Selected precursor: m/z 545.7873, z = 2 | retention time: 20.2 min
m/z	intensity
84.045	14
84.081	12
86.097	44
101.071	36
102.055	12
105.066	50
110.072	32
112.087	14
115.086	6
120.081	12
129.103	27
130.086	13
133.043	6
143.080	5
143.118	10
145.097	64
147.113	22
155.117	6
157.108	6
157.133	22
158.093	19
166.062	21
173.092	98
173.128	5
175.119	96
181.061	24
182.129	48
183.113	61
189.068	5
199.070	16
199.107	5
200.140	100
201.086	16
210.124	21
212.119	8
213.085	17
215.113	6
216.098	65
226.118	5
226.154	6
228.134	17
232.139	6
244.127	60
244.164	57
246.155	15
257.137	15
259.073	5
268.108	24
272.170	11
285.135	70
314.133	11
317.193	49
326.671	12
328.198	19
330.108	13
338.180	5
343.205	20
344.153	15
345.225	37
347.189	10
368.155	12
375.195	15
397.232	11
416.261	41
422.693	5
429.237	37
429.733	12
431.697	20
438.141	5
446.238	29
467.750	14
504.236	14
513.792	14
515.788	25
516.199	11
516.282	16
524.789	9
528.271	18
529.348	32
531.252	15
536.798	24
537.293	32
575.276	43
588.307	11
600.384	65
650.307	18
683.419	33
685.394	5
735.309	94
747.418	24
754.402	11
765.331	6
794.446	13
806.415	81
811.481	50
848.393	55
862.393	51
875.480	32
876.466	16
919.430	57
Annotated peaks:
175.119 y1 +R
246.155 y2 +A
317.193 y3 +A
416.261 y4 +V
529.348 y5 +L
600.384 y6 +A
747.418 y7 +M(ox)
875.480 y8 +Q
216.098 b2 +SQ
344.153 b3 +Q
157.108 y1-H2O
158.093 y1-NH3
683.419 y7-CH4SO
811.481 y8-CH4SO
429.733 y8-NH3++
199.070 b2-NH3
513.792 precursor-CH4SO++
84.045 Imm-Q-NH3
86.097 Imm-L/I
101.071 Imm-Q
112.087 Imm-R-NH3
Plausible peptides:
* SQQM(ox)ALVAAR [99%]
Error: -0.0 ppm | Backbone bonds with an ion: 8 of 9 | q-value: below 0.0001 | Protein match: Beta-ketoacyl-ACP synthase II (fab, Q0RE11) | Protein's organism: Frankia alni | Measured neutral mass: 1089.560 Da

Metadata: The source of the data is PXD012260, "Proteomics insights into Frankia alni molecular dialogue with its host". Taxon: Frankia alni ACN14a. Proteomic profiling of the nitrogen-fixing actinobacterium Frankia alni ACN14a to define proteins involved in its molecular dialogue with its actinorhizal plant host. Conditions of this sample: strain: ACN14a. Digestion enzyme: trypsin. Mass spectrometer used: Q Exactive.